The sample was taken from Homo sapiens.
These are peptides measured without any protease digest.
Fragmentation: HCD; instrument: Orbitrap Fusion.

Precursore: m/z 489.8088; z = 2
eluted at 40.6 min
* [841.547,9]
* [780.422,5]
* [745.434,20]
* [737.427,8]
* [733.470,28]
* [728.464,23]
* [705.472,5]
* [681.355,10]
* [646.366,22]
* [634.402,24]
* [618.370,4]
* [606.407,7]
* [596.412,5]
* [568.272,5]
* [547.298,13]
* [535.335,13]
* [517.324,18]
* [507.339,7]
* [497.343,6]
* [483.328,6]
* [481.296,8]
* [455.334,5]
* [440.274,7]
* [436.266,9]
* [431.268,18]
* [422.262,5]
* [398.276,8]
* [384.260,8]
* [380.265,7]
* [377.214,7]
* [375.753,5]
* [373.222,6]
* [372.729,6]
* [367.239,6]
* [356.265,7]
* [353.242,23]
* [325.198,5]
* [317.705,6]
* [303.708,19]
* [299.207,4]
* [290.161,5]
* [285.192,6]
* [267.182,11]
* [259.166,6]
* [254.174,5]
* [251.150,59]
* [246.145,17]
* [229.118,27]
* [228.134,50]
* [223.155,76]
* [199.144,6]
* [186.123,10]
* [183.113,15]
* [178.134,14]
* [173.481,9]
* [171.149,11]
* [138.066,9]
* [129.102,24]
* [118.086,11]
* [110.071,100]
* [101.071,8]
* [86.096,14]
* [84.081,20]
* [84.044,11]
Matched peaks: 84.044 [immonium Q-NH3], 84.081 [immonium K-NH3], 86.096 [immonium L/I], 101.071 [immonium Q], 110.071 [immonium H], 118.086 [y1], 171.149 [VV-CO internal], 186.123 [GK internal], 199.144 [VV internal], 223.155 [a2], 228.134 [y2-H2O], 229.118 [y2-NH3], 246.145 [y2], 251.150 [b2], 259.166 [b5-H2O++], 285.192 [GKV internal], 290.161 [b3-H2O], 299.207 [IGK internal], 317.705 [b6++], 367.239 [b7++], 384.260 [GKVV internal], 398.276 [IGKV internal], 422.262 [b8-H2O++], 431.268 [b8++], 436.266 [b4], 481.296 [p-NH3++], 507.339 [a5], 517.324 [b5-H2O], 535.335 [b5], 606.407 [a6], 634.402 [b6], 705.472 [a7], 728.464 [y7], 733.470 [b7], 841.547 [y8]
Proposed peptide: HIGKVVVQV (99%)
PTMs: none
Mass error: +0.9 ppm
From protein: Fatty acid synthase (FASN, P49327)
Species: Homo sapiens
Precursor neutral mass: 977.603 Da
Order not shown by the fragments: G3-K4